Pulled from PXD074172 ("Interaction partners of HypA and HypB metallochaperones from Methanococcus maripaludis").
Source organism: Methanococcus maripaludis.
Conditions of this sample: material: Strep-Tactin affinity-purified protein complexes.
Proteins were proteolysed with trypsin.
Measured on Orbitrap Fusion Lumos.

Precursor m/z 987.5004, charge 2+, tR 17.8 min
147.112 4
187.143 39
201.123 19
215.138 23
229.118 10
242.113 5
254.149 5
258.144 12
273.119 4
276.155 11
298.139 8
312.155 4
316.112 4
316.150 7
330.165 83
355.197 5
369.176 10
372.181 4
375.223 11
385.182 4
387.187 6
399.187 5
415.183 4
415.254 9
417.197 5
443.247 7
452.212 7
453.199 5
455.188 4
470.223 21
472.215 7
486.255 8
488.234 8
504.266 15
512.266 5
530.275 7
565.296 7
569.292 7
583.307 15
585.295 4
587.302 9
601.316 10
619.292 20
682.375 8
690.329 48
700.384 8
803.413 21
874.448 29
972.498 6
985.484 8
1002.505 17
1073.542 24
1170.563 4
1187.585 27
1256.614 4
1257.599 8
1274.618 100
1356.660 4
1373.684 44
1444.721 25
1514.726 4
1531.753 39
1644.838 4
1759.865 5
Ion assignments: y1 +K (147.112) | y2 +E (276.155) | y3 +V (375.223) | y4 +E (504.266) | y5 +D (619.292) | y6 +A (690.329) | y7 +I (803.413) | y8 +A (874.448) | y9 +Q (1002.505) | y10 +A (1073.542) | y11 +N (1187.585) | y12 +S (1274.618) | y13 +V (1373.684) | y14 +A (1444.721) | y15 +S (1531.753) | y16 +I (1644.838) | y17 +D (1759.865) | b2 +TL (215.138) | b3 +D (330.165) | b4 +I (443.247) | b5 +S (530.275) | b6 +A (601.316) | b7 +V (700.384) | b10 +SNA (972.498) | y2-H2O (258.144) | y4-H2O (486.255) | y9-NH3 (985.484) | y11-NH3 (1170.563) | y11-H2O²⁺ (585.295) | y12-H2O (1256.614) | y12-NH3 (1257.599) | y13-NH3 (1356.660) | y15-NH3 (1514.726) | b3-H2O (312.155) | b5-H2O (512.266) | b6-H2O (583.307) | b7-H2O (682.375) | a2 (187.143) | a4 (415.254) | int(IS) (201.123) | int(LD) (229.118) | int(SNA) (273.119) | int(DIS-H2O) (298.139) | int(ADE) (316.112) | int(DIS) (316.150) | int(NAQA) (385.182) | int(DISA) (387.187) | int(ADEV) (415.183)
Peptide: TLDISAVSNAQAIADEVEK 99%
Molecular formula: C83H140N22O33 | Monoisotopic mass: 1972.9953 Da | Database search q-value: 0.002 | Order taken from the database: T1-L2